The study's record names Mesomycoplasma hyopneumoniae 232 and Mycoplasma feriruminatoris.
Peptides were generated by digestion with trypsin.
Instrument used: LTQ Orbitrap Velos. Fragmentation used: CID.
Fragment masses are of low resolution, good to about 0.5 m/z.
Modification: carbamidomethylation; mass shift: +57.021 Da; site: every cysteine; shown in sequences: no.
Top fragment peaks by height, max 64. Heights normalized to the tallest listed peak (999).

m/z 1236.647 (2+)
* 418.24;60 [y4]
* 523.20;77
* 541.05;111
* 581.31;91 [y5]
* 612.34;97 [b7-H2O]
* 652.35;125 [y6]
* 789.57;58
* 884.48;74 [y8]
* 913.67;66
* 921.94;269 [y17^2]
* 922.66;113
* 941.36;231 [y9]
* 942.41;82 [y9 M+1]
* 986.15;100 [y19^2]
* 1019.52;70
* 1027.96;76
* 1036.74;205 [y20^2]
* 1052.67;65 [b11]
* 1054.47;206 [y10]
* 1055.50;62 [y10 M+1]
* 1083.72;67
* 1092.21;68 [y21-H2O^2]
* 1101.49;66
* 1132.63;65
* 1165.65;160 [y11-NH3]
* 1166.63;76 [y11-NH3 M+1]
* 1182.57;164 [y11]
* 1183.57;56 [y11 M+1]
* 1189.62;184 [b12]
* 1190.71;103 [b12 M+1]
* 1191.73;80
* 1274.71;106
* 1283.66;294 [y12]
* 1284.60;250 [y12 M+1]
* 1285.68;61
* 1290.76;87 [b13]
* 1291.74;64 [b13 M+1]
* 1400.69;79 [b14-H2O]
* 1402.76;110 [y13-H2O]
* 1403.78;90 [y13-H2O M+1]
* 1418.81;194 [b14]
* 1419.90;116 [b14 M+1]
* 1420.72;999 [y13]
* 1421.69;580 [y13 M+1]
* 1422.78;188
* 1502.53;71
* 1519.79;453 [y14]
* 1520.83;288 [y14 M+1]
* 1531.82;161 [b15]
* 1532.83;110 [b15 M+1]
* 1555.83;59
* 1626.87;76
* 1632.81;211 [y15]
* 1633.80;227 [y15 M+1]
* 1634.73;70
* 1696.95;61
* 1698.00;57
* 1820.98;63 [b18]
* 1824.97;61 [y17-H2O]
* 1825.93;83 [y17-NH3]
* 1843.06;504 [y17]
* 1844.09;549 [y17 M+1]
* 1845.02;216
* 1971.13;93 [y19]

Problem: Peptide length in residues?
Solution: Residue count: 24.

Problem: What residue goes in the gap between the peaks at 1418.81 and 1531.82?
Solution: The gap comes to 113.01. The residue that fits is leucine or isoleucine (L/I), residue mass 113.08.

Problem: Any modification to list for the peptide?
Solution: No, there is none to report.

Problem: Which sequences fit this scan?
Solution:
1) ASIETGAPILVHTQLGTMAYEAAK - 99%

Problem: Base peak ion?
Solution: m/z 1420.72, ion y13, the last 13 residues (HTQLGTMAYEAAK), charge 1+.

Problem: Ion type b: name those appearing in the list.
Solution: b11, b12, b13, b14, b15 and b18.

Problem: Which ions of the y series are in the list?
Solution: y4, y5, y6, y8, y9, y10, y11, y12, y13, y14, y15, y17, y19 and y20.